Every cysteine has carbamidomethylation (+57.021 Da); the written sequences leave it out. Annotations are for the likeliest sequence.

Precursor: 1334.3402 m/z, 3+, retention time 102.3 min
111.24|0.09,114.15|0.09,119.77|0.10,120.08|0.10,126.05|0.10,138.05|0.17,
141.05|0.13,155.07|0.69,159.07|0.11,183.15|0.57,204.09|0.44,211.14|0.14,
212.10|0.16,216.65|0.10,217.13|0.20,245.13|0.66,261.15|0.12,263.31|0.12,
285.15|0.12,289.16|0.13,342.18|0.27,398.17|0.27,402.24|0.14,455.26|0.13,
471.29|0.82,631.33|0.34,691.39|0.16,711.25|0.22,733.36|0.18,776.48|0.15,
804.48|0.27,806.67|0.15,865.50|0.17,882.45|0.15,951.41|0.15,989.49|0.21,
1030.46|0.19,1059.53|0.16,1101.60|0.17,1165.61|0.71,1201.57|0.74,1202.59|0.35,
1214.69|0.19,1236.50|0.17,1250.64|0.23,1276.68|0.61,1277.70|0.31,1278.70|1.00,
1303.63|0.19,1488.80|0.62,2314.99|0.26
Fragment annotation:
261.15: y2+ +NK
471.29: y4+ +PL
631.33: y5+ +C
989.49: y9+
1201.57: y11+ +PD
285.15: b3+ +VNA
691.39: b7+
804.48: b8+ +I
1165.61: b11+ +VM(ox)D
1278.70: b12+ +I
1488.80: b14+ +PI
1214.69: b12-CH4SO+
776.48: a8+
342.18: PFP internal
398.17: PNAD internal
120.08: Imm-F
Proposed sequence: VNAIVHGIVM(ox)DIPIPFPLPNADACQTPDSGITCPLNK (high, 90%)
Formula: C176H282N46O54S3
Calculated monoisotopic mass: 3999.9897 Da
Mass error: +2.3 ppm
Matched intensity: 43%
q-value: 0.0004
Protein match: NPC intracellular cholesterol transporter 2 homolog a (551922, A0A7M7TFS9)
Protein's organism: Apis mellifera
Neutral mass: 3999.999 Da
Order not fixed by the main ion series: V1-A3, I4-G7, V9-D11, P13-I14, P15-T26, P27-D28, S29-T32, P34-L35, N36-K37

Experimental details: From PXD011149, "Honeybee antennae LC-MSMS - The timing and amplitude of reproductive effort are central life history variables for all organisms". Source species: Apis mellifera. Digestion of the proteins employed trypsin. The measurements were made on Q Exactive.